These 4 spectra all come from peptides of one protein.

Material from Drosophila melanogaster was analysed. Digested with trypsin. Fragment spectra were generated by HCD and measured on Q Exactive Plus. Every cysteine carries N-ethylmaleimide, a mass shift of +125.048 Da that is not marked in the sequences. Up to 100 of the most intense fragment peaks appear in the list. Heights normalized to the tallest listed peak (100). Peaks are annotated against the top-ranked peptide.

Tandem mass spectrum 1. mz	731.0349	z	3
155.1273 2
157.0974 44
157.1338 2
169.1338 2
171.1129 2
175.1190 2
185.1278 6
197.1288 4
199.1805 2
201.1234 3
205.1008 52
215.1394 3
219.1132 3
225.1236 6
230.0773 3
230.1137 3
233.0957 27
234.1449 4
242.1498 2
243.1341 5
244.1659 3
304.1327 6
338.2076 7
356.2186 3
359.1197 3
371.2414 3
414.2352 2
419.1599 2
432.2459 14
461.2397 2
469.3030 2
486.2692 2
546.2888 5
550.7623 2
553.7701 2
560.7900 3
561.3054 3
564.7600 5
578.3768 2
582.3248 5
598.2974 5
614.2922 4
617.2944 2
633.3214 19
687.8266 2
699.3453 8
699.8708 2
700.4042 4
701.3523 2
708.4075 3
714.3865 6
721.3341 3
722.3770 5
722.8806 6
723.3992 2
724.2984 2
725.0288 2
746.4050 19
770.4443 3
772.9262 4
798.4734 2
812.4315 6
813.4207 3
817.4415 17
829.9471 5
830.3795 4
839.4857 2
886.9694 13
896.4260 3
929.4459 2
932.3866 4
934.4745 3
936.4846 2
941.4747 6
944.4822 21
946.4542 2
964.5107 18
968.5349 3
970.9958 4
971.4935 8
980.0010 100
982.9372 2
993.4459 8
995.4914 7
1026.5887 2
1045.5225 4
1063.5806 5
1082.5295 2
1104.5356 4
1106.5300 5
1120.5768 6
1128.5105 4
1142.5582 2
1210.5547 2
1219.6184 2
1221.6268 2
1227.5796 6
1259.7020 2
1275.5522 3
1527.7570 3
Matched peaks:
mz,ion
980.0010,y18(2+)
205.1008,a2
233.0957,b2
944.4822,y17(2+)
746.4050,y7
633.3214,y6
964.5107,y9
817.4415,y8
432.2459,y4
886.9694,y16(2+)
971.4935,y18-NH3(2+)
1227.5796,b11
185.1278,int. AL
304.1327,b3
564.7600,b10(2+)
829.9471,y15(2+)
546.2888,y5
1063.5806,y10
1128.5105,b10
772.9262,y14(2+)
1045.5225,y19(2+)
970.9958,y18-H2O(2+)
234.1449,y2
614.2922,b11(2+)
197.1288,int. PV
932.3866,b8
708.4075,y13(2+)
201.1234,int. LS
219.1132,int. FA
230.0773,int. DN
157.1338,int. AL-CO
169.1338,int. PV-CO
1259.7020,y12
414.2352,y4-H2O
1210.5547,b11-NH3
419.1599,b4
687.8266,b12(2+)
725.0288,precursor-H2O(3+)
ID: TMADNNERPVVFALSNPTSK (confidence 0.99)

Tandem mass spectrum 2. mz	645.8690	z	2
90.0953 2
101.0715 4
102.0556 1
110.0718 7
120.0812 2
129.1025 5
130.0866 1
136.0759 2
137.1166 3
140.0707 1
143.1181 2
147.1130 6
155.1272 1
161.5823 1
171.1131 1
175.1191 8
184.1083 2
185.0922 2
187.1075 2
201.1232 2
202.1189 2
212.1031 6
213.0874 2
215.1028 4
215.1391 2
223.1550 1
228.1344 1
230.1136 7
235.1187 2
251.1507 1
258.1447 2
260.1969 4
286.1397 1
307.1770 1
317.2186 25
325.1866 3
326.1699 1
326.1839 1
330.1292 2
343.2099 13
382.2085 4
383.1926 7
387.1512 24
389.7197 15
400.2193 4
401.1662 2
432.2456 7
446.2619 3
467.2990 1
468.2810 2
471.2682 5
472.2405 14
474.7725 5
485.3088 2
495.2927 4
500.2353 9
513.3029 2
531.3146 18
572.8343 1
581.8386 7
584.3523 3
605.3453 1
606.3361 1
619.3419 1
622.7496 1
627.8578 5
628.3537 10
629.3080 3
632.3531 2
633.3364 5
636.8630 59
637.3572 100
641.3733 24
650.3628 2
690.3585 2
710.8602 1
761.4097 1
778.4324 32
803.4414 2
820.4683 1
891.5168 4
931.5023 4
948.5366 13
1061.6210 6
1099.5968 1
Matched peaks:
mz,ion
637.3572,precursor-NH3(2+)
636.8630,precursor-H2O(2+)
778.4324,y7
641.3733,y6
531.3146,y10(2+)
389.7197,y7(2+)
343.2099,y3
175.1191,y1
110.0718,H immonium
383.1926,b4-NH3
230.1136,b2
581.8386,y11(2+)
1061.6210,y10
212.1031,b2-H2O
471.2682,y4
633.3364,b6-NH3
400.2193,b4
931.5023,b9-NH3
382.2085,b4-H2O
495.2927,b5-H2O
891.5168,y8
101.0715,a1
584.3523,y5
325.1866,b3-H2O
446.2619,y8(2+)
513.3029,b5
143.1181,int. LG-CO
650.3628,b6
202.1189,a2
485.3088,a5
803.4414,b8-NH3
632.3531,b6-H2O
213.0874,b2-NH3
215.1391,int. TL
690.3585,b7-NH3
820.4683,b8
326.1839,y3-NH3
572.8343,y11-H2O(2+)
326.1699,b3-NH3
251.1507,int. IH
761.4097,y7-NH3
1099.5968,b11-NH3
171.1131,int. LG
223.1550,int. IH-CO
ID: QTLGIHGLQPAR (confidence 0.99)

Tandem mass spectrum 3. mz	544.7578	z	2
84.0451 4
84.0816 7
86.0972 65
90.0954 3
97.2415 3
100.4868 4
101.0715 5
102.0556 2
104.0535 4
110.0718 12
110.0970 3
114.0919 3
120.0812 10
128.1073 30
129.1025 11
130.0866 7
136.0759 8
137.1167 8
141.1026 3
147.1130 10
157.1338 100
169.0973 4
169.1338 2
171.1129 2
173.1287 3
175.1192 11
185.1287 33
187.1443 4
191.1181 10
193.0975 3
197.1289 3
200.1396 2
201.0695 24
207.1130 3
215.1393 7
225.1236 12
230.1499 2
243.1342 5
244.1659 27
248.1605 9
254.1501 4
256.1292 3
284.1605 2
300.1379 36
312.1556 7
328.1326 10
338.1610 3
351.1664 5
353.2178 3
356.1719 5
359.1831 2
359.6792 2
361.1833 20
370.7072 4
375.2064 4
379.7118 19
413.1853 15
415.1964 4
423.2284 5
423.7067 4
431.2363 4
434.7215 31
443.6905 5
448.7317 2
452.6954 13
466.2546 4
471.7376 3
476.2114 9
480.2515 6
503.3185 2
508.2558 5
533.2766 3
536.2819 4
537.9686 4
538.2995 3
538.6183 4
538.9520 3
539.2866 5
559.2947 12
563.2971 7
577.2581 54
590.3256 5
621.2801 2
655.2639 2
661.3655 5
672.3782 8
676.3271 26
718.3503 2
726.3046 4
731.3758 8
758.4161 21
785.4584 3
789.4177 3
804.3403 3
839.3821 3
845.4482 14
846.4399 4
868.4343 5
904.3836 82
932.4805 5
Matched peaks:
mz,ion
157.1338,a2
904.3836,y7
86.0972,L/I immonium
577.2581,y5
300.1379,int. CV-CO
185.1287,b2
676.3271,y6
361.1833,y3
413.1853,b3
452.6954,y7(2+)
175.1192,y1
328.1326,int. CV
476.2114,y4
443.6905,y7-H2O(2+)
84.0451,E-H2O immonium
102.0556,E immonium
ID: AICVTDGER (confidence 0.99)

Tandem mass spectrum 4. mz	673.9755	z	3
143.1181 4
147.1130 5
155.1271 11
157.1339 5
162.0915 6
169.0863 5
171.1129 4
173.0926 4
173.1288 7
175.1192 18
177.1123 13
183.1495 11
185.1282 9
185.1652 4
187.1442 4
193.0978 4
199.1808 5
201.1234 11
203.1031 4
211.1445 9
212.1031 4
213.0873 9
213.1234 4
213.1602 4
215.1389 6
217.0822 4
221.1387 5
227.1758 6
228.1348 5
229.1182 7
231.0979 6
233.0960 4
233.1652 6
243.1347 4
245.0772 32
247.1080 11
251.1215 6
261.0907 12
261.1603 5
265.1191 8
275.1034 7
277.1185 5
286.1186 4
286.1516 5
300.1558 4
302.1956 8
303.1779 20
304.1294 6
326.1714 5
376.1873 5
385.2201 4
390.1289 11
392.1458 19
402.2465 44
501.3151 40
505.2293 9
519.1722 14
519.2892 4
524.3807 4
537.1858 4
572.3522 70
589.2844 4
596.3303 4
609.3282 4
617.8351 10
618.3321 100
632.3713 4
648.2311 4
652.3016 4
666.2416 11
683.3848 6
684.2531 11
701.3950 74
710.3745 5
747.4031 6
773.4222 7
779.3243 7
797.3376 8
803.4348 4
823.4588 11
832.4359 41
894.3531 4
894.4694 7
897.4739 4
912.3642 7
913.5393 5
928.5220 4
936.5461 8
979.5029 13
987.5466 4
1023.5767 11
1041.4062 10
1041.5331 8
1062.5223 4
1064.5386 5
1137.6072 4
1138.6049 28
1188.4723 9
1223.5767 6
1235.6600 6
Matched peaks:
mz,ion
701.3950,y6
572.3522,y5
402.2465,y3
832.4359,y7
501.3151,y4
245.0772,int. DE
303.1779,y2
392.1458,int. DEF
175.1192,y1
519.1722,b4-H2O
979.5029,y8
261.0907,int. ME
390.1289,b3-H2O
684.2531,b5
201.1234,int. ID-CO
666.2416,b5-H2O
1041.4062,b8
1188.4723,b9
505.2293,int. DEFI
265.1191,a2
797.3376,b6
275.1034,b2-H2O
912.3642,b7
229.1182,int. ID
779.3243,b6-H2O
233.1652,int. FI-CO
1223.5767,y10
683.3848,y6-H2O
277.1185,int. EF
228.1348,int. VQ
286.1516,y2-NH3
261.1603,int. FI
376.1873,int. FID
385.2201,y3-NH3
233.0960,int. ME-CO
171.1129,int. AV
143.1181,int. AV-CO
217.0822,int. DE-CO
537.1858,b4
894.3531,b7-H2O
300.1558,int. EAV
ID: EYDEFIDEFMEAVVQR (confidence 0.99)

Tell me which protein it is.
Malic enzyme (Men-b, E1JIZ4).

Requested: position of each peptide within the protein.
QTLGIHGLQPAR (74-85), AICVTDGER (185-193), EYDEFIDEFMEAVVQR (258-273), TMADNNERPVVFALSNPTSK (433-452).

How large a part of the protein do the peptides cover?
Residue count: 57 covered of 624 total (9%).